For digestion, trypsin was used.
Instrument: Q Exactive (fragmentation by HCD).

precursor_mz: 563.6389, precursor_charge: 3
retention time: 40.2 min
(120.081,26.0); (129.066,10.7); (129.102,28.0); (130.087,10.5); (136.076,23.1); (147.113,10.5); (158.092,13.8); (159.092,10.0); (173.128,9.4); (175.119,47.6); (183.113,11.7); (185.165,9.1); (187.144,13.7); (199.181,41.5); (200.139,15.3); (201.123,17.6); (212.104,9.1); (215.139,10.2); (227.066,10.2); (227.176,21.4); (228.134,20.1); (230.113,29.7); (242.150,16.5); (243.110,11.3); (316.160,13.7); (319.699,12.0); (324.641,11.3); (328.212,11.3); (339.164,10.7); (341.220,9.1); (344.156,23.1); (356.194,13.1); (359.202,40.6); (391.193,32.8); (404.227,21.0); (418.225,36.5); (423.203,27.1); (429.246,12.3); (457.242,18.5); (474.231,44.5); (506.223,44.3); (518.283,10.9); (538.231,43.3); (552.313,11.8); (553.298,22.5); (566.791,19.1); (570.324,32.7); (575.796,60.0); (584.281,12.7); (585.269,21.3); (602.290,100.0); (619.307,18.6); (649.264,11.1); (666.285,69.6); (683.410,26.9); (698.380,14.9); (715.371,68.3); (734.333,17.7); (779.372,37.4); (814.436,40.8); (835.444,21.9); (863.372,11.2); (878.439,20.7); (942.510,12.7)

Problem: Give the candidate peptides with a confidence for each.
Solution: ILTQNIQVIQDTM(ox)R
Posterior probability: 99%
Not ruled out: -

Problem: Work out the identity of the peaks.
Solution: 158.092 y1-NH3+, 175.119 y1+, 199.181 a2+, 212.104 y3++, 227.176 b2+, 324.641 y5-H2O++, 341.220 internal IQV, 344.156 internal TQN, 356.194 internal QNI, 359.202 y3-CH4SO+, 423.203 y3+, 457.242 internal LTQN, 474.231 y4-CH4SO+, 538.231 y4+, 552.313 b5-H2O+, 553.298 b5-NH3+, 570.324 b5+, 602.290 y5-CH4SO+, 649.264 y5-NH3+, 666.285 y5+, 683.410 b6+, 715.371 y6-CH4SO+, 779.372 y6+, 878.439 y7+
Probably co-isolated: IRELEGHISDLQEDLDSER/4 at m/z 564.28, with 391.193 y3+, 506.223 y4+, 619.307 y5+, 698.380 b6+, 734.333 y6+, 835.444 b7+, 863.372 y7+